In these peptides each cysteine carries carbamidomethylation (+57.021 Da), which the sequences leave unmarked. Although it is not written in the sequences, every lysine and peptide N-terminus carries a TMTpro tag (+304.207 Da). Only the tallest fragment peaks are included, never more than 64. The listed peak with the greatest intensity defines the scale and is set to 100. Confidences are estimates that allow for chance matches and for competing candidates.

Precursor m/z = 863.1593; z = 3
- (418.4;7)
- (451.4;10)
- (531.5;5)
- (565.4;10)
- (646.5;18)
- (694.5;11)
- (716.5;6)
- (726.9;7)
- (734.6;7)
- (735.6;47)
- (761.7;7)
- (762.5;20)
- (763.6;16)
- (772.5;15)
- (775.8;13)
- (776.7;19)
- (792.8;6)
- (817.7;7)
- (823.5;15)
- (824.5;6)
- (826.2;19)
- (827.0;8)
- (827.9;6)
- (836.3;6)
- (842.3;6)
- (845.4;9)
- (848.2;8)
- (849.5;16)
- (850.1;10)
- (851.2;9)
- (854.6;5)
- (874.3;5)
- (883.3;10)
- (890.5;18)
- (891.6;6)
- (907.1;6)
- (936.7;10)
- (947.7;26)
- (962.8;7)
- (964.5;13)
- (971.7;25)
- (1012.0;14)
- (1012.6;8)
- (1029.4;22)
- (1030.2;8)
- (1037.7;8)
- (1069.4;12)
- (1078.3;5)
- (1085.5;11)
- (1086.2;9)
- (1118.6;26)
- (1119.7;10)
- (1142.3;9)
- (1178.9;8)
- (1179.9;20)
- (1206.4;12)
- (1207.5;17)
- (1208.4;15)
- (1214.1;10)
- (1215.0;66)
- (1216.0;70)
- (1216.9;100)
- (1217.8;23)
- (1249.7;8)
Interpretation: LLDEDLDKTLEENK
How sure: 0.99
Modifications: only the fixed ones
Chemical formula: C95[13C]21H194N20[15N]6O38
Calculated monoisotopic mass: 2586.4574 Da
Precursor error: -0.5 ppm
Share of listed intensity explained: 37%
Backbone bonds with an ion: 12 of 13
From protein: Kinesin-like protein KIF20B (KIF20B, Q96Q89)
Location: 552-565
Protein's organism: Homo sapiens
Observed mass: 2586.456 Da
Order taken from the database: L6-D7
Labelled peaks:
418.4 b1
451.4 y1
531.5 b2
565.4 y2
646.5 b3
694.5 y3
735.6 y7++
817.7 b9-H2O++
823.5 y4
824.5 y4 isotope
849.5 y9++
883.3 b10++
890.5 b5
891.6 b5 isotope
907.1 y10++
936.7 y5
947.7 b11++
962.8 y11-H2O++
971.7 y11++
1012.0 b12++
1029.4 y12++
1037.7 y6
1069.4 b13++
1085.5 y13++
1118.6 b7
1119.7 b7 isotope

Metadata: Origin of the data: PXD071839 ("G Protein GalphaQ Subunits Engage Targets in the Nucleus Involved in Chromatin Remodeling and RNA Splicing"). Sample: Homo sapiens. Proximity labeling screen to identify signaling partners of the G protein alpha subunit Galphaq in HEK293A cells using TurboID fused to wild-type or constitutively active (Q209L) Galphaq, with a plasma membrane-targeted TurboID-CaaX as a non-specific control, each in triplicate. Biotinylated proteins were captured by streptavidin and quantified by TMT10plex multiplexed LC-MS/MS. Conditions of this sample: strain: HEK293A; material: cells; extract: streptavidin pulldown of biotinylated proteins; multiplexed conditions: Galphaq(Q209L)-TurboID, Galphaq(wild type)-TurboID, TurboID-CaaX control. Digested with trypsin. Instrument and fragmentation method: Orbitrap Fusion, CID. The fragment scans are low resolution (about ±0.5 m/z).